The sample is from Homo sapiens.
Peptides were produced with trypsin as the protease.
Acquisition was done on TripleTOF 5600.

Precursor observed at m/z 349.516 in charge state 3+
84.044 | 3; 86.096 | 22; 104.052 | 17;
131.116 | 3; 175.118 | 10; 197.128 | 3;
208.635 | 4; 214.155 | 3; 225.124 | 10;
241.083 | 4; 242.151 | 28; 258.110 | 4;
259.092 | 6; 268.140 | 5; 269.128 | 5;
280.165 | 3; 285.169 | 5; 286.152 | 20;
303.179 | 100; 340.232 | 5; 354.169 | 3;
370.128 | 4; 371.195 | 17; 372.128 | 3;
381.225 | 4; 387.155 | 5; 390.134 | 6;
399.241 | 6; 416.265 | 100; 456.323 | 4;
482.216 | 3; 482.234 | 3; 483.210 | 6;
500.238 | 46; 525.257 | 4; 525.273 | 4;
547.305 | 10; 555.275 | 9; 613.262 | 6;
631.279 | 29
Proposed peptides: {"LQEEMLQR": 0.98}
Chemical formula: C43H75N13O15S | Theoretical neutral mass: 1045.5226 Da | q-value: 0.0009 | Order not fixed by the main ion series: L1-Q2
Peak identities: immonium E-H2O = 84.044, immonium L/I = 86.096, immonium M = 104.052, y1 = 175.118, y3 2+ = 208.635, a2 = 214.155, b2-NH3 = 225.124, internal EE-H2O = 241.083, b2 = 242.151, internal QE = 258.110, internal EE = 259.092, y2-H2O = 285.169, y2-NH3 = 286.152, y2 = 303.179, b3-NH3 = 354.169, b3 = 371.195, internal QEE = 387.155, internal EEM = 390.134, y3-NH3 = 399.241, y3 = 416.265, b4-NH3 = 483.210, b4 = 500.238, y4 = 547.305, b5-H2O = 613.262, b5 = 631.279